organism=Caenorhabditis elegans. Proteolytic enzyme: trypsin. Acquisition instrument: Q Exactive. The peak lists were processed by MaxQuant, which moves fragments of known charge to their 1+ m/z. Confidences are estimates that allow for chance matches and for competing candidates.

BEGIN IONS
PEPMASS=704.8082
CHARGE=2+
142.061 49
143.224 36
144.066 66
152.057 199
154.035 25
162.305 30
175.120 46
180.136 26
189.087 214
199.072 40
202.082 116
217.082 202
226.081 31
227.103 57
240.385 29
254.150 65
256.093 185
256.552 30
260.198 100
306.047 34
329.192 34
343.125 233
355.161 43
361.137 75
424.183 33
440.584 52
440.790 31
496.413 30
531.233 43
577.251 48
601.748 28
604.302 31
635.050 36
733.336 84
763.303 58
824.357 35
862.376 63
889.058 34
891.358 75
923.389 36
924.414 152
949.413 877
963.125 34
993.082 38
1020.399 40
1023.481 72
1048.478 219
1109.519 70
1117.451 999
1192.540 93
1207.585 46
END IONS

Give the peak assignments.
y2 at 260.198; y6 at 733.336; y7 at 862.376; y8 at 949.413; y9 at 1048.478; y11 at 1192.540; b2 at 217.082; b4 at 361.137; b2-18 at 199.072; b3-18 at 256.093; b4-18 at 343.125; a2 at 189.087

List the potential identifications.
1) DTGSVSEDENDIK (confident, 99%)

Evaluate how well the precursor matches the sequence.
+1.2 ppm, based on a calculated m/z of 704.8074.

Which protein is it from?
SAM domain-containing protein (C32E12.1, P91122), residues 225 to 237.

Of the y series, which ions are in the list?
y2, y6, y7, y8, y9 and y11.